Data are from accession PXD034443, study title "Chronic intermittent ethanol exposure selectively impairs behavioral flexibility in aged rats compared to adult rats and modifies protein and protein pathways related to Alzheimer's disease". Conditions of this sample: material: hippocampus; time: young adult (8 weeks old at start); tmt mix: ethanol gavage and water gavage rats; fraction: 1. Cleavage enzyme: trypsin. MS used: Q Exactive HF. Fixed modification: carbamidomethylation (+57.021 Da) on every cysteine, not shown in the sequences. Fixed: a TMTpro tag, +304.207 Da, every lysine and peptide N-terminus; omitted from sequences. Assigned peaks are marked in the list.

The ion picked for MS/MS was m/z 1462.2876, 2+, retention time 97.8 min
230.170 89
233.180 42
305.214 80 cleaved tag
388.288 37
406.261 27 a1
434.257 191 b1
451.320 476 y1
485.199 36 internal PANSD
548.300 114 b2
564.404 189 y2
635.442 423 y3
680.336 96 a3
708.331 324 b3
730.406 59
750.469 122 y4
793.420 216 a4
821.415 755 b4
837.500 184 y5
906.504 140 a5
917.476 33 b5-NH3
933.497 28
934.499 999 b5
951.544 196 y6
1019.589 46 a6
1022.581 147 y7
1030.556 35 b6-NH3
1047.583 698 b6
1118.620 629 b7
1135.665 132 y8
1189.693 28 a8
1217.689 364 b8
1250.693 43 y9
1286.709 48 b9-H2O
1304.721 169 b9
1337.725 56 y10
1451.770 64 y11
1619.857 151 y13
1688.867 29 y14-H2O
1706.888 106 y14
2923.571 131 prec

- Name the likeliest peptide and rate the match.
  ENCLILAVSPANSDLANSDALK [0.99]